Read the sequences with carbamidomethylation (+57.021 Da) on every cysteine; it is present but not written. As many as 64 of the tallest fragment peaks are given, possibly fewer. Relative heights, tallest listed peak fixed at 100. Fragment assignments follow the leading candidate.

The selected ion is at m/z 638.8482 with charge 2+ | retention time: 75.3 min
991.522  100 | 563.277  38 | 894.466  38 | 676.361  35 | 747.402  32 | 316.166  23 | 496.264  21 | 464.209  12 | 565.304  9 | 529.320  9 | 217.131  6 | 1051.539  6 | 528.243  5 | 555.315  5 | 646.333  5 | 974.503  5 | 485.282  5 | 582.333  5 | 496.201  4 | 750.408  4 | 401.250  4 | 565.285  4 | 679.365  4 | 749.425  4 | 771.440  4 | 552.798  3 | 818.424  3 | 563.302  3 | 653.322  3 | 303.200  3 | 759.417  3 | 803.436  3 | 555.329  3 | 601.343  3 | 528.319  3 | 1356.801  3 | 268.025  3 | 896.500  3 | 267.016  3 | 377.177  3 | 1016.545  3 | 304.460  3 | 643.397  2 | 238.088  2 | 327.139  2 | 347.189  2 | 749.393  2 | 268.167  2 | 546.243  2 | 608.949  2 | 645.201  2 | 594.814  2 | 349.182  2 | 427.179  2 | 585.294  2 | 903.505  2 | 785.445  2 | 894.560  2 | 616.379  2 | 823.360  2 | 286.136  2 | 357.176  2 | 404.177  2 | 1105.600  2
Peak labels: 377.177 [y3 +SDR]; 464.209 [y4 +S]; 563.277 [y5 +V]; 676.361 [y6 +I]; 747.402 [y7 +A]; 894.466 [y8 +F]; 991.522 [y9 +P]; 496.264 [y9²⁺]; 594.814 [y11-NH3²⁺]; 268.167 [b3-H2O]; 316.166 [int PFA]; 528.319 [int PFAIV]
Best match: ATIPFAIVSSDR
How sure: 0.99
PTMs: none; Formula: C57H93N15O18; Precursor mass error: -0.4 ppm; Cleavages seen: 7 of 11; Taxon: Schizosaccharomyces pombe; Observed mass: 1275.682 Da; Order not fixed by the main ion series: A1-I3, S10-R12

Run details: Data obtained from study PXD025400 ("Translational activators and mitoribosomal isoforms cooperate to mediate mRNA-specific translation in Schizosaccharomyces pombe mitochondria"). organism=Schizosaccharomyces pombe 927. Conditions of this sample: material: mitochondria; extract: anti-cMyc immunoprecipitate. The peptides result from digestion with trypsin. Measured on timsTOF Pro.